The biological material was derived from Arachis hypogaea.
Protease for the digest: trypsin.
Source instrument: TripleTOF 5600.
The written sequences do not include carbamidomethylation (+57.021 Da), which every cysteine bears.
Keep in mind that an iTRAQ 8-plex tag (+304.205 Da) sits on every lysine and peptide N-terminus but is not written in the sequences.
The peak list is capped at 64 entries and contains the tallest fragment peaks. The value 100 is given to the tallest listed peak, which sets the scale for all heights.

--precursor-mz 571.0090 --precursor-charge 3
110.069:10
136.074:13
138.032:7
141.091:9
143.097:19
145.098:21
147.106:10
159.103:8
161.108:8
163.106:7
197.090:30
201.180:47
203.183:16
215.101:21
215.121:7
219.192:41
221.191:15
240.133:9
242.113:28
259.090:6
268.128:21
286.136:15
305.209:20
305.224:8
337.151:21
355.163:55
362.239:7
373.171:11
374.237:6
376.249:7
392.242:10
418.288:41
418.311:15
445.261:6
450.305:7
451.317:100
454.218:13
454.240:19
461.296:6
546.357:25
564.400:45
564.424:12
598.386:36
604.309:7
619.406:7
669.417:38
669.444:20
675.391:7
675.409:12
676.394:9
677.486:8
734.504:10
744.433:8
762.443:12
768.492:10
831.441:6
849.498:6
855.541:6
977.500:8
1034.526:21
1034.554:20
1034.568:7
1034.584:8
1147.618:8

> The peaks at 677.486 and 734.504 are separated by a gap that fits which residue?
The separation is 57.018, consistent with glycine (G) at residue mass 57.021.

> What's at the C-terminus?
Lysine (K).

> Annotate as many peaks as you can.
  451.317 y1 +K
  564.400 y2 +L
  677.486 y3 +L
  734.504 y4 +G
  546.357 b2 +IQ
  675.391 b3 +E
  762.443 b4 +S
  1034.554 b7 +SQG
  1147.618 b8 +L
  744.433 b4-H2O
  831.441 b5-H2O

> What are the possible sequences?
IQESSQGLLK
Conf.: firm
Also possible: none